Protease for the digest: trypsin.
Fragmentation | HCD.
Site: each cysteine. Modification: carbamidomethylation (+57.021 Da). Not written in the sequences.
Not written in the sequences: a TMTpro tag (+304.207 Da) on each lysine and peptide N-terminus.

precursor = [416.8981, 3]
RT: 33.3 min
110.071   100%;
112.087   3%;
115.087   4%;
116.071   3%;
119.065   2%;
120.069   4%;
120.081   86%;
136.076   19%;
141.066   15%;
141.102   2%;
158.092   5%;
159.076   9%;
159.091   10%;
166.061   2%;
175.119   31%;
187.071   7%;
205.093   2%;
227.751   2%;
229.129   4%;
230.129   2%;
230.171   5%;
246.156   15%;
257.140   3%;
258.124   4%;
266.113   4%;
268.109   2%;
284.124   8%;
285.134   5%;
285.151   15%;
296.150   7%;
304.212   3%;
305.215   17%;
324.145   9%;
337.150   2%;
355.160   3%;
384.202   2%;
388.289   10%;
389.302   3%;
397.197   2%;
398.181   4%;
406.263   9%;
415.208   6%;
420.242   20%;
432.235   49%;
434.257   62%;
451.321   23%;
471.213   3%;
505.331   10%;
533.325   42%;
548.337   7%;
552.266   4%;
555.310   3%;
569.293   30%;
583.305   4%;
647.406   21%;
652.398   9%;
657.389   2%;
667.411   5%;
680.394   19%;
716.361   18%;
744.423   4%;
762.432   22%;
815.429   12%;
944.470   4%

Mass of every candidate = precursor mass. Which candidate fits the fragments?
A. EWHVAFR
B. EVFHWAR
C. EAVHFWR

B, sequence EVFHWAR. The b and y ion matches total 3 for A, 10 for B and 3 for C.

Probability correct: 0.99
Matched peaks: 175.119 y1 | 246.156 y2 | 432.235 y3 | 569.293 y4 | 285.151 y4²⁺ | 716.361 y5 | 815.429 y6 | 434.257 b1 | 533.325 b2 | 680.394 b3 | 158.092 y1-NH3 | 229.129 y2-NH3 | 415.208 y3-NH3 | 552.266 y4-NH3 | 406.263 a1 | 505.331 a2 | 652.398 a3 | 230.129 internal WA-CO | 257.140 internal FH-CO | 258.124 internal WA | 285.134 internal FH | 296.150 internal HW-CO | 324.145 internal HW | 384.202 internal VFH | 471.213 internal FHW | 110.071 immonium H | 112.087 immonium R-NH3 | 120.081 immonium F | 159.091 immonium W | 305.215 intact tag